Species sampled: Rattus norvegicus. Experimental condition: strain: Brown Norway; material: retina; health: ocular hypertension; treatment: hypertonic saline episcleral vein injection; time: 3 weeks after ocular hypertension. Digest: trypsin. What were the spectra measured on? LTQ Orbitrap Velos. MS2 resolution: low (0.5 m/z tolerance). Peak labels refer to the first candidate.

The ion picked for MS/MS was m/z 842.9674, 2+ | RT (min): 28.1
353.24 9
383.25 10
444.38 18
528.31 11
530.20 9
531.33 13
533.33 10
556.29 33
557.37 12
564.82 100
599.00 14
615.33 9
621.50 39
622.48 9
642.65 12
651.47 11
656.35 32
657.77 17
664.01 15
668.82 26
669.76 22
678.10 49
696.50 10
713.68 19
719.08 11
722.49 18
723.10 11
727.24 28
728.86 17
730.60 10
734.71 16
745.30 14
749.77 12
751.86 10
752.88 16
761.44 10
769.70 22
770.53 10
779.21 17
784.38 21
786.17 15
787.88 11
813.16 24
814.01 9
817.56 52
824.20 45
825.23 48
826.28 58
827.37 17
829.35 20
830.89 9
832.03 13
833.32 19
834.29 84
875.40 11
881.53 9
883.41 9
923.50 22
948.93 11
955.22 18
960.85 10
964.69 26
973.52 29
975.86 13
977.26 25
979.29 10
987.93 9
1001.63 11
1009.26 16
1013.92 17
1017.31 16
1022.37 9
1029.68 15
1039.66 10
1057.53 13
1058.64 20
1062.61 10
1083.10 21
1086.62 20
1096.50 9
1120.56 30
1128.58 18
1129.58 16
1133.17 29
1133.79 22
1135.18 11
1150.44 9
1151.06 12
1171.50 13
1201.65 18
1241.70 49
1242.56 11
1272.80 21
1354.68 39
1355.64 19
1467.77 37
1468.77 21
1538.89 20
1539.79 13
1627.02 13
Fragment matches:
564.82 b10++
834.29 prec-H2O++
678.10 b12++
1241.70 b11+
621.50 b11++
1354.68 b12+
1467.77 b13+
656.35 b5+
727.24 b6+
1468.77 b13+ 13C
1538.89 b14+
1355.64 b12+ 13C
444.38 y4+
1128.58 b10+
1029.68 y10+
1539.79 b14+ 13C
1057.53 b9+
557.37 y5+
1242.56 b11+ 13C
Leading candidate: REQLEADSQALLLAK, probability 99%
Elemental formula: C72H125N21O25
Calculated monoisotopic mass: 1683.9155 Da
Precursor mass error: +2.8 ppm
Intensity explained: 31%